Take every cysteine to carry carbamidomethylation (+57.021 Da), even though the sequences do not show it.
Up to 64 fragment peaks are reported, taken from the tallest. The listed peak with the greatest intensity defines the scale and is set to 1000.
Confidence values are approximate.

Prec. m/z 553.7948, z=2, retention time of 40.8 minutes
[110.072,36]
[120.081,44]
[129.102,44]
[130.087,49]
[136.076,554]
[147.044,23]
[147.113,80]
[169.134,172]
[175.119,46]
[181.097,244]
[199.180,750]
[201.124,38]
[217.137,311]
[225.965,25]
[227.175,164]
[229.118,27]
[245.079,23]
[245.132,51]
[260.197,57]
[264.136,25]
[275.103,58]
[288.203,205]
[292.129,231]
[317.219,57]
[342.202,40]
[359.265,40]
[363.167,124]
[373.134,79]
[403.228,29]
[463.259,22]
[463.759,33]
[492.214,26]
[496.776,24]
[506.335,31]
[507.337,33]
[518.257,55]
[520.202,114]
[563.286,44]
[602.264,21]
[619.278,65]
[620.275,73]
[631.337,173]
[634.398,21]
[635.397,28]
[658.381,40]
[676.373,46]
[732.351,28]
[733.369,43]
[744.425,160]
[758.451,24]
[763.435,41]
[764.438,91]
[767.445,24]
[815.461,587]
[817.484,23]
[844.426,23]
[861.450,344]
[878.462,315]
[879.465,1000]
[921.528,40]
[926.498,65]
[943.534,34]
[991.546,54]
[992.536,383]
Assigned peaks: 175.119 -> y1, 288.203 -> y2, 403.228 -> y3, 518.257 -> y4, 631.337 -> y5, 744.425 -> y6, 815.461 -> y7, 292.129 -> b2, 363.167 -> b3, 926.498 -> y8-17, 463.259 -> y8-18(2+), 275.103 -> b2-17, 264.136 -> a2, 136.076 -> imm. Y
Interpretation: YQAILDDLR
Estimated probability: 0.65
Alternatives: YQAIIDDLR, 0.30
These differ only by I and L, which have the same mass.
Probably co-isolated: IIDEQFVLK, 2+, precursor 552.82. Ions: 147.113 -> y1, 227.175 -> b2, 260.197 -> y2, 342.202 -> b3, 359.265 -> y3, 506.335 -> y4, 763.435 -> y6, 878.462 -> y7, 991.546 -> y8

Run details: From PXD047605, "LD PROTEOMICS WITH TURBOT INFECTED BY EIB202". Species: Scophthalmus maximus. The sample: material: liver lipid droplets; time: 48 hours post-injection; treatment: PBS injection (control). Proteolysis was carried out with trypsin. MS/MS on Q Exactive HF, fragmentation by HCD.